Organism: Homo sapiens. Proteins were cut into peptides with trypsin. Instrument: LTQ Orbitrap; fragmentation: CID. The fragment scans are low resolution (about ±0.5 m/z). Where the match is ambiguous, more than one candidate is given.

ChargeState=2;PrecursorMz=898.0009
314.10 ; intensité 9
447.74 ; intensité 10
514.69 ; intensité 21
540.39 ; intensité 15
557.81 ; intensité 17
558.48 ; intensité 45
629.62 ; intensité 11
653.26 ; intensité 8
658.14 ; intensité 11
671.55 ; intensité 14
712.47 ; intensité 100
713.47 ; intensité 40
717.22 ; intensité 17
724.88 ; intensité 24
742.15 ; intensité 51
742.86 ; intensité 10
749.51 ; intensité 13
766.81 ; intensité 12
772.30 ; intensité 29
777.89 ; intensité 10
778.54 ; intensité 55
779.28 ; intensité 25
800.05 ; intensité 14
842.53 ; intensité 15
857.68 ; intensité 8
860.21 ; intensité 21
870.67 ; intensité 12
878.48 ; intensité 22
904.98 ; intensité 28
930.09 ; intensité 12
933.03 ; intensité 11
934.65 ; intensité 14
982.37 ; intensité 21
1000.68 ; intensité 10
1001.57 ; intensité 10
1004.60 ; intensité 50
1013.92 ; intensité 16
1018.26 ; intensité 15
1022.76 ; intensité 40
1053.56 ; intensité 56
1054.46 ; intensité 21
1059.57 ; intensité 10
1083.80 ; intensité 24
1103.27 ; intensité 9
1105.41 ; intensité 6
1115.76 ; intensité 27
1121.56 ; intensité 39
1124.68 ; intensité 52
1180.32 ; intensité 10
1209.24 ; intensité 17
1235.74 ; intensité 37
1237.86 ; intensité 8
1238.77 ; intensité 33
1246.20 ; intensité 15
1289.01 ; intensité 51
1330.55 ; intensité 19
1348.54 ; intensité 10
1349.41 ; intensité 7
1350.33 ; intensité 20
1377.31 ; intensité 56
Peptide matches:
1) PVFTILAPEDPPVPFR (90%)
Mods: none | Theoretical neutral mass: 1793.9716 Da | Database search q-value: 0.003 | Protein match: UPF0449 protein C19orf25 (C19orf25, Q9UFG5) | Organism: Homo sapiens | Observed mass: 1793.987 Da | Termini: one end was not made by the enzyme
Marked peaks:
712.47 y6
1053.56 y9
1124.68 y10
1237.86 y11
800.05 y14++
558.48 b5
671.55 b6
1083.80 b10
540.39 b5-H2O
653.26 b6-H2O
713.47 y6 isotope
1054.46 y9 isotope